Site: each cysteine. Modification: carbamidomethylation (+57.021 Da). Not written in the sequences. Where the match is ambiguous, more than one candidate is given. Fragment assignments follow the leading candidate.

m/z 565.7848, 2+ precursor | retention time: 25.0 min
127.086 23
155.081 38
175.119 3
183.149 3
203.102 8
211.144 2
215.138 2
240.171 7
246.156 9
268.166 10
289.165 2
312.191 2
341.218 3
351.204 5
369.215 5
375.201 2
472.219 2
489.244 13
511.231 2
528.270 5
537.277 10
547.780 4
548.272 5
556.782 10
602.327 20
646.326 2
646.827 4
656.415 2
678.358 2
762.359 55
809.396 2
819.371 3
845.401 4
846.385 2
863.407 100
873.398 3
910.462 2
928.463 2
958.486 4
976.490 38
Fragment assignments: {"175.12": "y1+ +R", "246.16": "y2+ +A", "375.20": "y3+ +E", "489.24": "y4+ +N", "602.33": "y5+ +L", "762.36": "y6+ +C", "863.41": "y7+ +T", "976.49": "y8+ +L", "537.28": "y9++ +P", "155.08": "b2+ +GP", "268.17": "b3+ +L", "369.22": "b4+ +T", "472.22": "y4-NH3+", "845.40": "y7-H2O+", "846.39": "y7-NH3+", "958.49": "y8-H2O+", "528.27": "y9-H2O++", "351.20": "b4-H2O+", "511.23": "b5-H2O+", "127.09": "a2+", "240.17": "a3+", "341.22": "a4+", "556.78": "precursor-H2O++", "183.15": "int PL-CO", "211.14": "int PL", "215.14": "int LT", "312.19": "int PLT"}
Best match: GPLTCLNEAR
Confidence: firm
Competing matches: none
Modifications: only the fixed ones
Precursor mass error: +0.0 ppm
Explained intensity: 90%
Backbone bonds with an ion: 9 of 9
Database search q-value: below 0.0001
Protein match: Acyl-CoA dehydrogenase (mmgC4, A0A0D8FS98)
Position in protein: 241-250
Species: Ferrimicrobium acidiphilum
Observed mass: 1129.555 Da

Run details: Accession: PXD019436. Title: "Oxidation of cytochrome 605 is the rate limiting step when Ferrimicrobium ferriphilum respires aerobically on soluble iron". The sample was taken from Ferrimicrobium acidiphilum DSM 19497. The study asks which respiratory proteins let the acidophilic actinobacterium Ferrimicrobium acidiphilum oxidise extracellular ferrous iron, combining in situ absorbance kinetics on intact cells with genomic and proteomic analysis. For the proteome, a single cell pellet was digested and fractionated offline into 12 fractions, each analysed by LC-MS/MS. Conditions of this sample: strain: DSM 19497; material: cells. Cleavage enzyme: trypsin. Instrument used: Orbitrap Fusion. Fragmentation used: HCD.